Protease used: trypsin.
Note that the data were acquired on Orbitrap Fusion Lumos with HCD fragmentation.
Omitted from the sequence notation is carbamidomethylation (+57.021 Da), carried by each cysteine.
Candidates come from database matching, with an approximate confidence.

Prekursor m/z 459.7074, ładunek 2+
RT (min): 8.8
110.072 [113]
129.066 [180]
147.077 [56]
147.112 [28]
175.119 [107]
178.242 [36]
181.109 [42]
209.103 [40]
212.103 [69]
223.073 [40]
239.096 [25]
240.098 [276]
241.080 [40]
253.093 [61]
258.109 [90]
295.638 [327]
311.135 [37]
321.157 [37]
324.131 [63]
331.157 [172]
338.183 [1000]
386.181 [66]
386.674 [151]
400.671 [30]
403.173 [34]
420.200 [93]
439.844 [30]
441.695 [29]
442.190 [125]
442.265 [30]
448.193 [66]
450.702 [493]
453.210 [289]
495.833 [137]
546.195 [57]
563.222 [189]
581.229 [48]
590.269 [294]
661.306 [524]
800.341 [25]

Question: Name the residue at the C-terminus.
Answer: Arginine, written R.

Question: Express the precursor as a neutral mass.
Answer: Applying (m/z − 1.00728) × 2 yields 917.400 Da.

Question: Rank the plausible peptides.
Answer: EQAHDYR
Assignment confidence: 0.99

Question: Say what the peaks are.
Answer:
mz,ion
175.119,y1
338.183,y2
453.210,y3
590.269,y4
295.638,y4^2+
661.306,y5
331.157,y5^2+
258.109,b2
581.229,b5
321.157,y2-17
386.181,y6-18^2+
386.674,y6-17^2+
240.098,b2-18
241.080,b2-17
311.135,b3-18
448.193,b4-18
563.222,b5-18
450.702,precursor-18^2+
181.109,AH-28 internal
209.103,AH internal
253.093,HD internal
324.131,AHD internal
110.072,imm. H